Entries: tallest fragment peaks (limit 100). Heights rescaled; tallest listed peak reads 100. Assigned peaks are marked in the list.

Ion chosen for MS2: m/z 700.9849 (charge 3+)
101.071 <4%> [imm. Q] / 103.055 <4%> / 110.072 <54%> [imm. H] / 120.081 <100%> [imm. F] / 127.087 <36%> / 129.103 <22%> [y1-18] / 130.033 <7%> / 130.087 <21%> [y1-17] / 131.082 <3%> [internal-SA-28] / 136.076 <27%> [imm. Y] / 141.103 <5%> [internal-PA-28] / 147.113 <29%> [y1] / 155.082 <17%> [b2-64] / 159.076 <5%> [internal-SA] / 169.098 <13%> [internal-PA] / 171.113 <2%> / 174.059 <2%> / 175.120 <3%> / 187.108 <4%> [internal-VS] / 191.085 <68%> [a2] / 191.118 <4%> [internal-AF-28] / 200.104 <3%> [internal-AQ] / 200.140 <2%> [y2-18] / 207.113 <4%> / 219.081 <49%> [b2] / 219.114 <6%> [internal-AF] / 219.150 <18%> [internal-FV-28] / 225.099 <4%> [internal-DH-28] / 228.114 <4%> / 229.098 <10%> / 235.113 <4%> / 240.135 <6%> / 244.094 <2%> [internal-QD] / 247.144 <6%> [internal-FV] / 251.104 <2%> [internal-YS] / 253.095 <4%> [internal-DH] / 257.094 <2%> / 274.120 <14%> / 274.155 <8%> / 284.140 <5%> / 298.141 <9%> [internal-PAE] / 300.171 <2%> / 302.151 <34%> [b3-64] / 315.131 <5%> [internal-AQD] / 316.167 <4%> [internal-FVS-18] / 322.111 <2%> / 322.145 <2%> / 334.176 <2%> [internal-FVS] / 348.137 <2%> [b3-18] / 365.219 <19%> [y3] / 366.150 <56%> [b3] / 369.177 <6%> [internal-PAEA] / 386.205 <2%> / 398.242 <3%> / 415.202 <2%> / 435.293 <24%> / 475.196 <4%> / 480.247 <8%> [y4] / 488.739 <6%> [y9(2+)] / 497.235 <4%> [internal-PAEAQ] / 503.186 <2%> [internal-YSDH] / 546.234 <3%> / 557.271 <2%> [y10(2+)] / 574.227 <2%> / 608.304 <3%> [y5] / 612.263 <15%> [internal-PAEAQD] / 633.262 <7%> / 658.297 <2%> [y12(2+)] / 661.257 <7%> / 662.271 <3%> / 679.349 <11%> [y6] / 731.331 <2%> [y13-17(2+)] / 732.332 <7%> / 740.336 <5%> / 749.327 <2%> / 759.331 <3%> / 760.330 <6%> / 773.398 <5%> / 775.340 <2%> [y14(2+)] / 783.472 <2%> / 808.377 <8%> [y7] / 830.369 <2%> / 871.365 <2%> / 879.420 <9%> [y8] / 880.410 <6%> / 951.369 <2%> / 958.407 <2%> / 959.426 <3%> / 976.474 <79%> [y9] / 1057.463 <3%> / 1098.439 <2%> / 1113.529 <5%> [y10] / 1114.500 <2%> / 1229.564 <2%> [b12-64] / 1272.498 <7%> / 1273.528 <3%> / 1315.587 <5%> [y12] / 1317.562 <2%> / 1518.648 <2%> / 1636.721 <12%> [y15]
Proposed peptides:
  M[Oxidation]AFVSAYSDHPAEAQDFAK (99%)
PTMs: oxidation on M1; Elemental formula: C93H133N23O31S; Calculated monoisotopic mass: 2099.9259 Da; Precursor error: +3.3 ppm; Matched intensity: 77%; Protein: Maltodextrin-binding protein (HMPREF9195_02129, A0AA87NKD9); Residues: 302-320; Residues the ladder does not order: M1-A2, A6-Y7, S8-D9, F17-A18

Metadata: The sample: material: cell pellet. Protease for the digest: trypsin. Analysis was carried out on Q Exactive.